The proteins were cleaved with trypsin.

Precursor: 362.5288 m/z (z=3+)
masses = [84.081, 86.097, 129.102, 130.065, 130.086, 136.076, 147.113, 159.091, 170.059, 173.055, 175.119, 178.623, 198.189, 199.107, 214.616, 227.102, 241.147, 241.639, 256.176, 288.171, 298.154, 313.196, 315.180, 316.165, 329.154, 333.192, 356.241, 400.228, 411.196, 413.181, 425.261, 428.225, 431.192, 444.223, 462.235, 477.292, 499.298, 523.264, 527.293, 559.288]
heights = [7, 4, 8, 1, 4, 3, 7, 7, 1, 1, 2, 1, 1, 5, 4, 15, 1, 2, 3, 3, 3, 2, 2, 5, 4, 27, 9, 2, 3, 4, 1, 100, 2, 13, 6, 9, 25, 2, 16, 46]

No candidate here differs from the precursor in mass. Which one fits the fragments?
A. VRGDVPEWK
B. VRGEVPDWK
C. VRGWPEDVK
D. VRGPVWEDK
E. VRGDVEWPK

Pick A, VRGDVPEWK.

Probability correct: 99%
Fragment ions: [(147.113, "y1"), (333.192, "y2"), (462.235, "y3"), (559.288, "y4"), (256.176, "b2"), (313.196, "b3"), (428.225, "b4"), (214.616, "b4^2"), (527.293, "b5"), (129.102, "y1-H2O"), (130.086, "y1-NH3"), (315.180, "y2-H2O"), (316.165, "y2-NH3"), (444.223, "y3-H2O"), (411.196, "b4-NH3"), (400.228, "a4"), (499.298, "a5"), (173.055, "GD internal"), (199.107, "PE-CO internal"), (227.102, "PE internal"), (329.154, "RGD internal"), (413.181, "PEW internal"), (84.081, "imm K-NH3"), (159.091, "imm W")]